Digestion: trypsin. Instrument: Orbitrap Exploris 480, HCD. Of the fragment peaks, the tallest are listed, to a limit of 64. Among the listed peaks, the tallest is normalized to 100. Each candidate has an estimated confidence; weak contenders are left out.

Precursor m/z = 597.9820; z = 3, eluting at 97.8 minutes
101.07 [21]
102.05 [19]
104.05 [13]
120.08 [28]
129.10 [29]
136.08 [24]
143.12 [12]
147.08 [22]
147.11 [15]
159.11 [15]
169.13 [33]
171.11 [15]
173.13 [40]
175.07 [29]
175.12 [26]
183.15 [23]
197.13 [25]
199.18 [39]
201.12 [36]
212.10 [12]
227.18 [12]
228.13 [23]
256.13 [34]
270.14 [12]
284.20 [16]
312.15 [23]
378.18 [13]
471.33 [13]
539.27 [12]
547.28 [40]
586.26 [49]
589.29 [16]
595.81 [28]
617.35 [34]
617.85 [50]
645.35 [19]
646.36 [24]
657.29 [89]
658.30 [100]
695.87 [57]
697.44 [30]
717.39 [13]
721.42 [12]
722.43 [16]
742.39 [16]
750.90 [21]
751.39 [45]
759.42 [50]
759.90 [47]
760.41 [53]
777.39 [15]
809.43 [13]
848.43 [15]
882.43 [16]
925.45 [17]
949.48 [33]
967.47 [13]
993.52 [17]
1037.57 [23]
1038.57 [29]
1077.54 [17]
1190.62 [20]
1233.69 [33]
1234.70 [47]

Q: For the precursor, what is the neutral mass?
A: 1790.924 Da; that is (m/z − 1.00728) times 3.

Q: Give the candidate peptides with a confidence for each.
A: SSVQTVLQTMKDDLAR
ID confidence: 99%

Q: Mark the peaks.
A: immonium Q 101.07; immonium M 104.05; a2 147.08; b2 175.07; y1 175.12; b3-H2O 256.13; y9++ 539.27; y10++ 595.81; y11++ 645.35; y12++ 695.87; y6 717.39; y13-H2O++ 750.90; y13-NH3++ 751.39; y13++ 759.90; y14++ 809.43; y7 848.43; y8 949.48; y9 1077.54; y10 1190.62

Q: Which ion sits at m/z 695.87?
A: What appears at m/z 695.87 is y12++, namely the last 12 residues (TVLQTMKDDLAR), charge 2+.